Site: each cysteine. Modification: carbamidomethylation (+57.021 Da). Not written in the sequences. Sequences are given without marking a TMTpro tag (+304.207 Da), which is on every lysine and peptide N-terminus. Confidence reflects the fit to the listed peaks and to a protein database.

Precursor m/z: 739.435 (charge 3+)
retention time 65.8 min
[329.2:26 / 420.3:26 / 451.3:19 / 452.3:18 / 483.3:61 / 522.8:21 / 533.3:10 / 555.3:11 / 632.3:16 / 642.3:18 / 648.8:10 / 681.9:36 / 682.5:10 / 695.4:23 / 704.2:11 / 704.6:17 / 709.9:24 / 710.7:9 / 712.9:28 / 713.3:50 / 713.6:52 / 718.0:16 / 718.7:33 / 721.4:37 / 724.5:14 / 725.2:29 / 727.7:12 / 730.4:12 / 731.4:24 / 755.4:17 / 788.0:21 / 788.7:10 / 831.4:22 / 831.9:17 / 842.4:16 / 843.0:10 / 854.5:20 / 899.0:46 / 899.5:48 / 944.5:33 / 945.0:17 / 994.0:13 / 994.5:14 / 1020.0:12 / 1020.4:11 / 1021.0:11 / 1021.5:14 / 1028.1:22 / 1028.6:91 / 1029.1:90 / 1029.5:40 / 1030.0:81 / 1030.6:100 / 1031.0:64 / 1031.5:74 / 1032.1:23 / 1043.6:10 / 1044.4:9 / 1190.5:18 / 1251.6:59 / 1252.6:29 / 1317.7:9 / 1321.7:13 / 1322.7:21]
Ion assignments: 329.2 -> y3 +GPR | 555.3 -> y5 +PE | 642.3 -> y6 +S | 755.4 -> y7 +L | 854.5 -> y8 +V | 1251.6 -> y12 | 842.4 -> y13^2 +K | 899.5 -> y14^2 +L | 420.3 -> b1 +D | 533.3 -> b2 +L | 483.3 -> b3^2 +K | 632.3 -> b6^2 +PSN | 681.9 -> b7^2 +V | 731.4 -> b8^2 +V | 788.0 -> b9^2 +L | 831.4 -> b10^2 +S | 944.5 -> b12^2 +PE | 1021.5 -> b14^2 +GP | 1252.6 -> y12 13C
Leading candidate: DLKPSNVVLSPEGPR (99%)
Mods: only the fixed ones
Intensity explained: 28%
Protein: Putative serine/threonine protein kinase (KY5_4518c, A0A291QDE7)
Position in protein: 136-150
Order taken from the database: P4-N6, P11-E12, G13-P14

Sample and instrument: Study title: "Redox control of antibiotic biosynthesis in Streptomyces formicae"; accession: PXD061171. The material is from Streptomyces formicae. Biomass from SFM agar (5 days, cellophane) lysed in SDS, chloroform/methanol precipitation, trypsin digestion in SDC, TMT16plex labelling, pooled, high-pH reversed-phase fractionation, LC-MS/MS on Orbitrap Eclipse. Sample details: material: whole-cell biomass; medium: SFM agar; time: 5 days growth. Digest: trypsin. MS/MS on Orbitrap Eclipse, fragmentation by CID. Low-resolution MS/MS; allow 0.5 m/z on fragment masses.